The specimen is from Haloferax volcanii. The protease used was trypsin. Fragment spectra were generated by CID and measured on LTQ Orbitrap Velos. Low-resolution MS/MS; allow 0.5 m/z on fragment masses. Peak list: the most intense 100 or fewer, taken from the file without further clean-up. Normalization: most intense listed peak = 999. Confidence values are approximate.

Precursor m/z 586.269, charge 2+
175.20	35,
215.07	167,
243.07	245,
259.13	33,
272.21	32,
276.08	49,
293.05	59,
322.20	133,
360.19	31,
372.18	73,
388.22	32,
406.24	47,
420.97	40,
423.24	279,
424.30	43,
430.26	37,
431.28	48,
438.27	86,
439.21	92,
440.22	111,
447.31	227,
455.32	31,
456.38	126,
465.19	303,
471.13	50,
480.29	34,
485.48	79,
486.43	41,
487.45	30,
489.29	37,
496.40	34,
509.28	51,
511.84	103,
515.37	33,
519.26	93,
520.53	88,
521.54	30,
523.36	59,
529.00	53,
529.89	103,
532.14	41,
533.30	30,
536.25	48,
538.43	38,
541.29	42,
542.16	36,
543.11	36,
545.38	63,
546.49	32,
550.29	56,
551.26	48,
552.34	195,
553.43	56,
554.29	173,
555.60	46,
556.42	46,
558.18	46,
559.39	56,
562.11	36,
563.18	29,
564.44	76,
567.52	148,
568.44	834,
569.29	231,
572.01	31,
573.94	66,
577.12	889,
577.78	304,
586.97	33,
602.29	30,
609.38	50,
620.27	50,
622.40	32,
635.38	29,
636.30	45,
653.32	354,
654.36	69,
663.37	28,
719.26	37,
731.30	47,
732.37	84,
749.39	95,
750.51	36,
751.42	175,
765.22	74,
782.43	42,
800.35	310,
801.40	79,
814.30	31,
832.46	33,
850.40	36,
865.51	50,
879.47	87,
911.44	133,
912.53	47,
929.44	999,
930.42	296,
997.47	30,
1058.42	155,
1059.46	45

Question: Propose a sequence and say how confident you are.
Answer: IEEM[Oxidation]TETFR
Posterior probability: 99%

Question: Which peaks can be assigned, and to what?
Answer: 175.20 [y(1)] | 215.07 [a(2)] | 243.07 [b(2)] | 322.20 [y(2)] | 372.18 [b(3)] | 406.24 [y(3)-NH3] | 423.24 [y(3)] | 424.30 [y(3) iso1] | 456.38 [y(7)-H2O++] | 465.19 [y(7)++] | 519.26 [b(4)] | 529.89 [y(8)++] | 552.34 [y(4)] | 553.43 [y(4) iso1] | 577.12 [p-H2O++] | 602.29 [b(5)-H2O] | 620.27 [b(5)] | 635.38 [y(5)-H2O] | 636.30 [y(5)-NH3] | 653.32 [y(5)] | 654.36 [y(5) iso1] | 731.30 [b(6)-H2O] | 749.39 [b(6)] | 750.51 [b(6) iso1] | 782.43 [y(6)-H2O] | 800.35 [y(6)] | 801.40 [y(6) iso1] | 850.40 [b(7)] | 911.44 [y(7)-H2O] | 912.53 [y(7)-H2O iso1] | 929.44 [y(7)] | 930.42 [y(7) iso1] | 997.47 [b(8)] | 1058.42 [y(8)] | 1059.46 [y(8) iso1]

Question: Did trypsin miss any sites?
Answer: Count: 0.

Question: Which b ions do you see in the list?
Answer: b2, b3, b4, b5, b6, b7 and b8.

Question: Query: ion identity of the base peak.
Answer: The signal at m/z 929.44 corresponds to y(7), namely the last 7 residues (EMTETFR), charge 1+.

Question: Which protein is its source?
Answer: Aminotransferase (FQA18_02175, A0A6C0UVU3), residues 280 to 288; number of other genes with the same peptide: 1.